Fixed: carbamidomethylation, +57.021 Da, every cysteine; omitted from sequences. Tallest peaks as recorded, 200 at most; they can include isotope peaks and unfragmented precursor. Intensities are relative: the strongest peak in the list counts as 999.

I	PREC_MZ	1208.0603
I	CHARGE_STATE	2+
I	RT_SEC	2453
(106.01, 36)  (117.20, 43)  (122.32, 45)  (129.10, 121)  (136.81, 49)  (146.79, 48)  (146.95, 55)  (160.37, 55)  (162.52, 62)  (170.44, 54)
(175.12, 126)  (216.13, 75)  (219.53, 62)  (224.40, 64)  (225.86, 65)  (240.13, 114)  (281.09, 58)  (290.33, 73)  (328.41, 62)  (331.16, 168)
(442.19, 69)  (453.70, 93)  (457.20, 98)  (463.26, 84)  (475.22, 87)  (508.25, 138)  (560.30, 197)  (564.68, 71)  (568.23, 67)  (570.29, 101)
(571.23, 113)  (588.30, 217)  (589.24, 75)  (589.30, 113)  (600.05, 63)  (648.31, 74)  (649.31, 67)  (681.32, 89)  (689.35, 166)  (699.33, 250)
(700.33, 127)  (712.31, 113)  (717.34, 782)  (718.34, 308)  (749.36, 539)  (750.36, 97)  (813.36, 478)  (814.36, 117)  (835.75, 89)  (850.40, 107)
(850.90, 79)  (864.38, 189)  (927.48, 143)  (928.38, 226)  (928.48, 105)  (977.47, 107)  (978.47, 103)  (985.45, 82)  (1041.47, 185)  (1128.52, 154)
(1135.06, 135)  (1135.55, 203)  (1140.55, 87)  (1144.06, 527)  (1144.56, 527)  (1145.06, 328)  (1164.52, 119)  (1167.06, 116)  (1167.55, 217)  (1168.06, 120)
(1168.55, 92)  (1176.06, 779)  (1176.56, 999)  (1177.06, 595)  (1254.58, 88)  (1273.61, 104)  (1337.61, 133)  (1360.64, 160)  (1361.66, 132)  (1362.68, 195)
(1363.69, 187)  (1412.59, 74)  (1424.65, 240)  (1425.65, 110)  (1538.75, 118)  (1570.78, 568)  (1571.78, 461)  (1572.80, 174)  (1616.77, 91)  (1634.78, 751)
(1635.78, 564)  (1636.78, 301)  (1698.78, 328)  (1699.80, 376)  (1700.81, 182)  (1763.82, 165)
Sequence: KSDGSLEPLSM(+15.99)NVIDTGM(+15.99)GFER
Estimated confidence: 0.99
Lower-ranked matches: none in contention
Modified residues: oxidation on M11 and oxidation on M18 | Formula: C100H163N27O38S2 | Theoretical neutral mass: 2414.1094 Da | Share of listed intensity explained: 61% | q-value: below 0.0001
Peak identities: y1+ at 175.12 | b2+ at 216.13 | b3+ at 331.16 | b5-H2O+ at 457.20 | b5+ at 475.22 | y4+ at 508.25 | a6+ at 560.30 | b6-H2O+ at 570.29 | b6+ at 588.30 | b6+ iso1 at 589.30 | y6-CH4SO+ at 648.31 | a7+ at 689.35 | b7-H2O+ at 699.33 | b7-H2O+ iso1 at 700.33 | y6+ at 712.31 | b7+ at 717.34 | b7+ iso1 at 718.34 | y7-CH4SO+ at 749.36 | y7-CH4SO+ iso1 at 750.36 | y7+ at 813.36 | y7+ iso1 at 814.36 | y8-CH4SO+ at 864.38 | b9+ at 927.48 | y8+ at 928.38 | b9+ iso1 at 928.48 | y9-CH4SO+ at 977.47 | y9-CH4SO+ iso1 at 978.47 | y9+ at 1041.47 | y10+ at 1140.55 | prec-CH4SO++ at 1176.06 | prec-CH4SO++ iso1 at 1176.56 | prec-CH4SO++ iso2 at 1177.06 | y11+ at 1254.58 | y12-CH4SO+ at 1337.61 | y13-CH4SO+ at 1424.65 | y13-CH4SO+ iso1 at 1425.65 | y15-CH4SO+ at 1634.78 | y15-CH4SO+ iso1 at 1635.78 | y15-CH4SO+ iso2 at 1636.78 | y15+ at 1698.78 | y15+ iso1 at 1699.80 | y15+ iso2 at 1700.81 | y16-CH4SO+ at 1763.82

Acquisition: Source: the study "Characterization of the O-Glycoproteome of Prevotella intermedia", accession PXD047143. The sample is from Prevotella intermedia ATCC 25611 = DSM 20706. Conditions of this sample: strain: ATCC 25611. The protein sample was treated with trypsin for digestion. The measurements were made on Orbitrap Fusion Lumos.